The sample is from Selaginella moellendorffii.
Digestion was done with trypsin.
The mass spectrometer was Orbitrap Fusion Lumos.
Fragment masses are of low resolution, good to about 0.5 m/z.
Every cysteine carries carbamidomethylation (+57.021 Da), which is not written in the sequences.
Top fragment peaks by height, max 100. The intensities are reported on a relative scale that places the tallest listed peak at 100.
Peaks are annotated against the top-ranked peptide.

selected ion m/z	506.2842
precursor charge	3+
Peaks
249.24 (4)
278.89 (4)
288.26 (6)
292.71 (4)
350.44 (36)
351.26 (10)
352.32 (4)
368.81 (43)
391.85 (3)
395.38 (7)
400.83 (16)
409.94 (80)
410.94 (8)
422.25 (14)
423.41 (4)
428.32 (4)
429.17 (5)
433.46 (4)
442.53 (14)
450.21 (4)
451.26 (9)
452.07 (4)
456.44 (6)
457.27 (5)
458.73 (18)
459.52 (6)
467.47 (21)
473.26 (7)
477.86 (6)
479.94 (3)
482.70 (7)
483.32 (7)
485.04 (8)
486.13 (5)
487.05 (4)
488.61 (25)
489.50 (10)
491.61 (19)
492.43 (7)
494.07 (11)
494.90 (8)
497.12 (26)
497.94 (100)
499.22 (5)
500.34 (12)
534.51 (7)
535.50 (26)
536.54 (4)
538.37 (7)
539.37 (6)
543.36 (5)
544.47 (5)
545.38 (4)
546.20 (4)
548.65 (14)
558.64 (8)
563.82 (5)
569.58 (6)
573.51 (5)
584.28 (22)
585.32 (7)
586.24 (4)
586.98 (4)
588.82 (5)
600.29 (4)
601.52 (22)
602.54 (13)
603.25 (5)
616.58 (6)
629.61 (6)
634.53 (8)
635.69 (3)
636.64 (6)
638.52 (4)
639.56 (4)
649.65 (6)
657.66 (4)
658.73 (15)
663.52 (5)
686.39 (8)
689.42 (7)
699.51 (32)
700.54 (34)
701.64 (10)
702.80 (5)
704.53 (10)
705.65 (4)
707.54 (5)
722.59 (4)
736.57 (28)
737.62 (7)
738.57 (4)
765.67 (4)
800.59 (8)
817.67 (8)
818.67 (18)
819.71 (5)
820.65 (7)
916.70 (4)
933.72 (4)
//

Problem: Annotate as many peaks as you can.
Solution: 409.94 = y8^2+ | 350.44 = b6^2+ | 699.51 = b6 | 535.50 = y5 | 584.28 = b11^2+ or b5 | 467.47 = y9^2+ or b4-H2O | 818.67 = y8 | 548.65 = b10^2+ | 442.53 = b8^2+ | 422.25 = y4 | 634.53 = y6 | 819.71 = y8 13C | 933.72 = y9 | 423.41 = y4 13C | 536.54 = y5 13C | 635.69 = y6 13C

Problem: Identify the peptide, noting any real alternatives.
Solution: IKNEVDPSVIAGFK 99%

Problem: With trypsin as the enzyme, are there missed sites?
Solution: Yes, 1: after K2.